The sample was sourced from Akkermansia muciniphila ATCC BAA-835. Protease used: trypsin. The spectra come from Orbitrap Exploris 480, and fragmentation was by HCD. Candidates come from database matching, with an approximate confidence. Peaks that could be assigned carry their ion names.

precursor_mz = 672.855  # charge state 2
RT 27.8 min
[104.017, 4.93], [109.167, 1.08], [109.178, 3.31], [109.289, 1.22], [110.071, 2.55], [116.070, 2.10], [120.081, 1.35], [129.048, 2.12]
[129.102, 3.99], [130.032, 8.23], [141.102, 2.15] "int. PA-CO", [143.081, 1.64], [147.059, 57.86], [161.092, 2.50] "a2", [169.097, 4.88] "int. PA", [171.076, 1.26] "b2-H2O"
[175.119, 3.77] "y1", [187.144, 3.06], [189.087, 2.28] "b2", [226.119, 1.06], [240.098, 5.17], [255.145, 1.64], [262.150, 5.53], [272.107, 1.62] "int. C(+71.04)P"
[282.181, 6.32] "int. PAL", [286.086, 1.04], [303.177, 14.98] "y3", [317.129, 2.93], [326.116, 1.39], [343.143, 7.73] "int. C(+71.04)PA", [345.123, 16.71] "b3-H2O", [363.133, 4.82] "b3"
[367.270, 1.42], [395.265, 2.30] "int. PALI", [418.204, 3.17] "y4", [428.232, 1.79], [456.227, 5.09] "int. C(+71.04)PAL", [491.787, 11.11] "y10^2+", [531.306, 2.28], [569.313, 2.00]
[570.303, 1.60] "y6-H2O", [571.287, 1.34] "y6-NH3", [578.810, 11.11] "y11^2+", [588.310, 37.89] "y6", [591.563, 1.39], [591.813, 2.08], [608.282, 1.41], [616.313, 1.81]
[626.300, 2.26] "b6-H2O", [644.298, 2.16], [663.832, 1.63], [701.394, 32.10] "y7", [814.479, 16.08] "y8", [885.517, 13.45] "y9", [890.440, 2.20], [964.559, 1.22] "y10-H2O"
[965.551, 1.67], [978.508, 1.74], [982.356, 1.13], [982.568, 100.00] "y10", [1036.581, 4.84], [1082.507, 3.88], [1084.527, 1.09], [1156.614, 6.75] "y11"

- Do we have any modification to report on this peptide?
  Yes; propionamide on C3.

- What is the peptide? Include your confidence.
  STC(+71.04)PALIGLDGAR
Match confidence: strong

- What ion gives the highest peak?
  The peak at m/z 982.568 is y10: the last 10 residues (PALIGLDGAR), charge 1+.

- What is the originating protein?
  Polyprenyl synthetase (Amuc_1264, B2URK4), residues 248 to 260.

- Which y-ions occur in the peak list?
  y1, y3, y4, y6, y7, y8, y9, y10 and y11.